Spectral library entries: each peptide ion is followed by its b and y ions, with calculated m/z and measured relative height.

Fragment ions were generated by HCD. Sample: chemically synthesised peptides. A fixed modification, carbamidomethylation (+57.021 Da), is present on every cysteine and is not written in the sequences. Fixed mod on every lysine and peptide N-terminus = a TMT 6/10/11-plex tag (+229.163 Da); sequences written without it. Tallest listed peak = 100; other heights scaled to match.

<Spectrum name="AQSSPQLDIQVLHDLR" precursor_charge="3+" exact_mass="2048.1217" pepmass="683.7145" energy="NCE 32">
<m_z>603.3300 288.2030 880.4999 1056.5522 653.3729 752.4413 828.4413 881.4703 540.2889 1108.6110 993.5840 497.2956 403.2299 516.2979 1221.6949 941.5254 1169.6364 175.1190 723.9068 270.6481 429.2659 611.3511 327.1901 376.7243 440.7536 554.8091 1297.6949 301.2073 823.9568 938.0123 1349.7535 1396.7633 1509.8474 1446.8064</m_z>
<rel_int>100 56 44 44 42 42 40 36 27 26 16 13 11 11 11 10 9 8 8 7 6 6 5 5 5 4 4 2 2 2 2 2 2 1</rel_int>
<assignment>"b4+" "y2+" "y7+" "b8+" "y5+" "y6+" "b6+" "b14++" "y4+" "y9+" "y8+" "y8++" "y3+" "b3+" "y10+" "b7+" "b9+" "y1+" "y12++" "y4++" "b2+" "y10++" "y5++" "y6++" "y7++" "y9++" "b10+" "b1+" "b13++" "b15++" "y11+" "b11+" "b12+" "y12+"</assignment>
</Spectrum>

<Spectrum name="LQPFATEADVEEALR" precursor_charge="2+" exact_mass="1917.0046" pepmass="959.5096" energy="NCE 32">
<m_z>471.3128 343.2543 1447.7063 716.3937 175.1190 1202.6255 359.2401 488.2827 902.4578 715.4340 786.4711 1132.5481 1559.7791 1575.7649 1016.5614 887.5188 1031.5004 1430.7365 831.4207 1350.6536 617.3253 1087.5985 1301.6938 288.2030 568.3656 724.3568 1630.8162 1743.9003 602.2962</m_z>
<rel_int>100 56 49 41 19 18 14 13 11 10 10 9 8 8 7 5 5 5 4 4 3 3 3 2 2 2 2 2 1</rel_int>
<assignment>"b2+" "b1+" "y13+" "y6+" "y1+" "b9+" "y3+" "y4+" "y8+" "b4+" "b5+" "y10+" "b12+" "y14+" "b7+" "b6+" "y9+" "b11+" "y7+" "y12+" "y5+" "b8+" "b10+" "y2+" "b3+" "y13++" "b13+" "b14+" "y11++"</assignment>
</Spectrum>

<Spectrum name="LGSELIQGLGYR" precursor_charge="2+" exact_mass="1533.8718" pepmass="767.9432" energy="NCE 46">
<m_z>616.3503 729.4344 175.1190 343.2543 487.3078 400.2757 565.3093 842.5185 338.1823 395.2037 919.5359 1192.6321 508.2878 693.3679 806.4519 970.5771 1027.5985 1048.5786 1135.6106</m_z>
<rel_int>100 59 51 25 21 16 14 14 11 10 9 8 7 7 6 5 4 2 2</rel_int>
<assignment>"b4+" "b5+" "y1+" "b1+" "b3+" "b2+" "y5+" "b6+" "y2+" "y3+" "y8+" "y11+" "y4+" "y6+" "y7+" "b7+" "b8+" "y9+" "y10+"</assignment>
</Spectrum>